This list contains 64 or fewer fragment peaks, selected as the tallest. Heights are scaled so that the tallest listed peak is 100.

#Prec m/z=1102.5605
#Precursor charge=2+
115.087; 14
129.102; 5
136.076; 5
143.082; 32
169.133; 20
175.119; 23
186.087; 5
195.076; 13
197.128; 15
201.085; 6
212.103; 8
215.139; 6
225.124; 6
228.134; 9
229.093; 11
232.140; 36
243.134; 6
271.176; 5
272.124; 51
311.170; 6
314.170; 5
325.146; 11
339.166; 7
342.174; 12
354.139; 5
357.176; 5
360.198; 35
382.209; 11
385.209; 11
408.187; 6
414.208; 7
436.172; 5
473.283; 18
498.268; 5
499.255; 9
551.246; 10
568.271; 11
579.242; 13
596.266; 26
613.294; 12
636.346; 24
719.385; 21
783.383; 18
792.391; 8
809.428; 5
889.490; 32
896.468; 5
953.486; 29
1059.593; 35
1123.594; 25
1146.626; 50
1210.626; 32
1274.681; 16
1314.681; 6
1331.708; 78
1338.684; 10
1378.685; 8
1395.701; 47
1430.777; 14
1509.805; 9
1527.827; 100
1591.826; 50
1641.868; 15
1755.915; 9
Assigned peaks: 115.087 a2, 136.076 immonium Y, 143.082 b2, 169.133 int PV-CO, 175.119 y1, 186.087 int GQ, 197.128 int PV, 201.085 int AE, 212.103 int NP, 215.139 int EL-CO, 225.124 int EL-H2O, 228.134 int LN, 229.093 int NN, 232.140 y2, 243.134 int EL, 272.124 b3, 311.170 int NPV, 314.170 int AEL, 339.166 int ELN-H2O, 357.176 int ELN, 360.198 y3, 382.209 int PVGQ, 385.209 b4, 473.283 y4, 499.255 b5, 596.266 b6-NH3, 613.294 b6, 636.346 y5, 719.385 y6-CH4SO, 783.383 y6, 792.391 b8-NH3, 889.490 y8-CH4SO, 896.468 y7, 953.486 y8, 1059.593 y10-CH4SO, 1123.594 y10, 1146.626 y11-CH4SO, 1210.626 y11, 1274.681 y12-CH4SO, 1331.708 y13-CH4SO, 1338.684 y12, 1378.685 y13-NH3, 1395.701 y13, 1430.777 y14-CH4SO, 1527.827 y15-CH4SO, 1591.826 y15, 1641.868 y16-CH4SO, 1755.915 y17-CH4SO
Proposed peptide: AAELNNPVGQSGLGIM[Oxidation]YLQGR 99%
Modifications: oxidation on M16
Chemical formula: C94H154N28O31S
Share of listed intensity explained: 89%
Backbone bonds with an ion: 17 of 20
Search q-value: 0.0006
Measured neutral mass: 2203.106 Da
Residues whose order the peaks leave open: P7-V8, G12-L13

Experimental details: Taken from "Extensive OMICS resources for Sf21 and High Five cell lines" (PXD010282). Species in the dataset: Spodoptera frugiperda and Trichoplusia ni. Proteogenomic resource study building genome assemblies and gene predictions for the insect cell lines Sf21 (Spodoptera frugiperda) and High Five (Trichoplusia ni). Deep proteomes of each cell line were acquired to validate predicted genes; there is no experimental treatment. The sample: strain: Sf21; material: cells; extract: tryptic peptides, high pH reversed-phase prefractionated; method: MaxQuant Andromeda peak list, HCD FTMS. Peptides were generated by digestion with trypsin. Fragment m/z values are singly charged equivalents where a charge could be assigned, and as recorded otherwise.